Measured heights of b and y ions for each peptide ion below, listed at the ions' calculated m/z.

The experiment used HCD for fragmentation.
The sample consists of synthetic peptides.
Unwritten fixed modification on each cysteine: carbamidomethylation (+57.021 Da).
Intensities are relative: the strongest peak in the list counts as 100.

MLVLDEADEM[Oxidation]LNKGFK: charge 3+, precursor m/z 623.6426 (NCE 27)
812.898|100 "y14++"; 245.132|77 "b2"; 763.364|69 "y13++"; 706.822|42 "y12++"
351.203|35 "y3"; 147.113|29 "y1"; 869.440|27 "y15++"; 593.341|21 "y5"
1097.530|21 "y9"; 344.200|19 "b3"; 1168.567|16 "y10"; 572.311|13 "b5"
982.503|13 "y8"; 584.787|12 "y10++"; 294.181|11 "y2"; 649.308|11 "y11++"
549.268|9 "y9++"; 1412.636|9 "y12"

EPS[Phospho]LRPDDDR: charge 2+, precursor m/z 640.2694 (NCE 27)
290.146|100 "y2"; 617.253|48 "y5"; 527.222|45 "y8++"; 443.723|40 "y7++"
175.119|33 "y1"; 387.180|15 "y6++"; 405.173|14 "y3"; 575.748|14 "y9++"
990.393|8 "b8"; 773.354|5 "y6"

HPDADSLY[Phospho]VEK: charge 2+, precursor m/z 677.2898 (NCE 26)
608.760|100 "y10++"; 235.119|58 "b2"; 1119.461|48 "y9"; 1216.513|39 "y10"
147.113|18 "y1"; 1004.434|17 "y8"; 818.370|15 "y6"; 276.155|12 "y2"
1207.467|12 "b10"; 979.356|9 "b8"; 1078.424|8 "b9"; 536.210|5 "b5"
375.224|4 "y3"; 490.181|3 "b8++"; 618.253|3 "y4"

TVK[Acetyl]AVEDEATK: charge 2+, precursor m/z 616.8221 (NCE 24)
516.764|100 "y9++"; 862.415|55 "y8"; 1032.521|53 "y9"; 791.378|28 "y7"
371.229|25 "b3"; 201.123|18 "b2"; 692.310|18 "y6"; 442.266|10 "b4"
566.298|7 "y10++"; 563.267|5 "y5"; 248.160|3 "y2"; 448.240|3 "y4"
541.334|3 "b5"; 147.113|2 "y1"; 319.198|2 "y3"; 785.404|1 "b7"

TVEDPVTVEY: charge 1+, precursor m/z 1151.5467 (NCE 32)
201.123|100 "b2"; 445.193|83 "b4"; 641.314|71 "b6"; 542.246|51 "b5"
742.362|37 "b7"; 330.166|35 "b3"; 707.361|30 "y6"; 841.430|22 "b8"
311.124|15 "y2"; 970.473|7 "b9"; 511.240|6 "y4"

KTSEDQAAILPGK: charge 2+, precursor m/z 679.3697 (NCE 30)
301.187|100 "y3"; 1128.589|38 "y11"; 1057.552|35 "b10"; 414.271|24 "y4"
944.468|24 "b9"; 230.150|21 "b2"; 204.134|9 "y2"; 831.384|9 "b8"
147.113|7 "y1"; 561.251|7 "b5"; 797.488|7 "y8"; 912.515|7 "y9"
669.429|6 "y7"; 598.392|5 "y6"; 760.347|5 "b7"; 1041.557|5 "y10"
317.182|4 "b3"; 527.355|4 "y5"; 416.196|2 "b8++"; 446.225|2 "b4"
689.310|2 "b6"

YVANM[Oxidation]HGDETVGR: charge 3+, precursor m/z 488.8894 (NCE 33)
601.765|100 "y11++"; 733.348|72 "y7"; 435.707|51 "y8++"; 870.406|43 "y8"
509.225|29 "y9++"; 566.246|25 "y10++"; 651.299|25 "y12++"; 263.139|21 "b2"
175.119|20 "y1"; 676.326|13 "y6"; 432.257|10 "y4"; 232.140|9 "y2"
331.209|5 "y3"; 1017.442|4 "y9"